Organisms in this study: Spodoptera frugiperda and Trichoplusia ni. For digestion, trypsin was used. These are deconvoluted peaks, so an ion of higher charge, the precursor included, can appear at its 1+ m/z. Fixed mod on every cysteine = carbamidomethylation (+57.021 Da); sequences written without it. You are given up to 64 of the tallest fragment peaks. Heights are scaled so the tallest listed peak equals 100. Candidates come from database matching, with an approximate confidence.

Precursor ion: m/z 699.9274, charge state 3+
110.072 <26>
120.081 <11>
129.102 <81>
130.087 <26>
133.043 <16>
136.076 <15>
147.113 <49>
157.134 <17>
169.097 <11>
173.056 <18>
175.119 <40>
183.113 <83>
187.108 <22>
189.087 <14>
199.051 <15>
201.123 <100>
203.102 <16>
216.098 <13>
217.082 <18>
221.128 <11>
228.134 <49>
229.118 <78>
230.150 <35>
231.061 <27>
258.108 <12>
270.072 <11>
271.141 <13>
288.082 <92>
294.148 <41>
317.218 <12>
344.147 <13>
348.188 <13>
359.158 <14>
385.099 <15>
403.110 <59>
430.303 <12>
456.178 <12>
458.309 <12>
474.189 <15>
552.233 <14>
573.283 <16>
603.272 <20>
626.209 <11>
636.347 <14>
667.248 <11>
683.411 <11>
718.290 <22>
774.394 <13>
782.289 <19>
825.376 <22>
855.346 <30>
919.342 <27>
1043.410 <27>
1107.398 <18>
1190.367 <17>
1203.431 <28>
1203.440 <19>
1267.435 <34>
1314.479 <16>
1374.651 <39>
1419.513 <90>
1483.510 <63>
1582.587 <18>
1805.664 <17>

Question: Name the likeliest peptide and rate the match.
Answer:
  LDDGDVSECGMHDDEEM[+15.9949]K, probability 99%

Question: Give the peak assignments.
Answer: 110.07 immonium H | 129.10 y(1)-18 | 130.09 y(1)-17 | 133.04 immonium C(cam) | 147.11 y(1) | 201.12 a(2) | 229.12 b(2) | 230.15 y(2)-64 | 288.08 int. DDG | 294.15 y(2) | 344.15 b(3) | 359.16 int. GDVS | 403.11 int. DDGD | 552.23 y(4) | 667.25 y(5) | 718.29 y(6)-64 | 782.29 y(6) | 855.35 y(7)-64 | 919.34 y(7) | 1043.41 y(9)-64 | 1107.40 y(9) | 1203.44 y(10)-64 | 1267.44 y(10) | 1419.51 y(12)-64 | 1483.51 y(12) | 1582.59 y(13) | 1805.66 y(16)-64

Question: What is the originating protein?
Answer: ubiquitinyl hydrolase 1 (LOC118263145, A0A9R0EYW5, Spodoptera frugiperda), residues 1854 to 1871 (not unique: other genes encoding it, 2).

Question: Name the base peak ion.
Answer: It is a(2) at m/z 201.123: the first 2 residues (LD), charge 1+, minus CO.